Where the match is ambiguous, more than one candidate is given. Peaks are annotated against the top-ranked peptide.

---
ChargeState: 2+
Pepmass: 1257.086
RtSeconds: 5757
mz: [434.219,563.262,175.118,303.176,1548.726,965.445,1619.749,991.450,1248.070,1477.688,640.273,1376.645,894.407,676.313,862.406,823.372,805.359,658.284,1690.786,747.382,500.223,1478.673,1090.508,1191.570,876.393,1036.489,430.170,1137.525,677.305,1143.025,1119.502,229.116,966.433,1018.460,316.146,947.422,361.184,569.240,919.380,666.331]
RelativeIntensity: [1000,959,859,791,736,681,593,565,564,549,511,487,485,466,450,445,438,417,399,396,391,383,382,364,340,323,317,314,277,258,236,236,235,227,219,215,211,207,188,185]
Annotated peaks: 175.118 y1, 303.176 y2, 434.219 y3, 563.262 y4, 747.382 y6, 862.406 y7, 991.450 y8, 1090.508 y9, 1191.570 y10, 1376.645 y12, 1477.688 y13, 1548.726 y14, 1619.749 y15, 1690.786 y16, 1143.025 y22^2+, 229.116 b2, 823.372 b8, 894.407 b9, 965.445 b10, 1036.489 b11, 1137.525 b12, 500.223 b5-18, 658.284 b7-18, 805.359 b8-18, 876.393 b9-18, 947.422 b10-18, 1018.460 b11-18, 1119.502 b12-18, 1248.070 parent-18^2+, 361.184 internal-AFAA
ID: EVMGTSAFAAATGQTVEDALEMQR
Confidence in the match: 0.99
Modifications: none; Formula: C104H169N29O39S2; Calculated monoisotopic mass: 2512.1574 Da; Explained intensity: 83%; Backbone bonds with an ion: 15 of 23; Protein match: Poly(3-hydroxyalkanoate) polymerase subunit PhaE (phaE, I3R9Z3); Species: Haloferax mediterranei; Residues the ladder does not order: E1-V2, M3-F8, G13-Q14, A19-L20

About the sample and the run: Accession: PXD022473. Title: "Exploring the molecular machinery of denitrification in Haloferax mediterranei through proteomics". Sample species: Haloferax mediterranei ATCC 33500. Recorded for this sample: strain: R-4 (ATCC 33500); material: membrane fraction (detergent micelles); genotype: wild type; treatment: anaerobic with 50 mM nitrate (denitrifying); time: 6 days anaerobic incubation; medium: 20% salt water with 0.5% yeast extract; extract: Triton X-100 solubilised membrane proteins; method: reversed-phase peptide LC, positive ESI QTOF, Auto MS/MS. The proteins had been digested by trypsin. The fragments were produced by CID.